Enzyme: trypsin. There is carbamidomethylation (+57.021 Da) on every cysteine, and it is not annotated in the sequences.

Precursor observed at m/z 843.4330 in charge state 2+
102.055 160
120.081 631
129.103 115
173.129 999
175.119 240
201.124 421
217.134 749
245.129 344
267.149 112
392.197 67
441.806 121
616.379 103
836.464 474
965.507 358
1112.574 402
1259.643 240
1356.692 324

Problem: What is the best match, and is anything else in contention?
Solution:
#1 SLEPFFEGYLNTLR | 99%

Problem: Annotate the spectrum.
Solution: 175.119 -> y1 +R, 616.379 -> y5, 836.464 -> y7 +GY, 965.507 -> y8 +E, 1112.574 -> y9 +F, 1259.643 -> y10 +F, 1356.692 -> y11 +P, 201.124 -> b2 +SL, 173.129 -> a2, 217.134 -> int. PF-CO, 245.129 -> int. PF, 392.197 -> int. PFF, 102.055 -> imm. E, 120.081 -> imm. F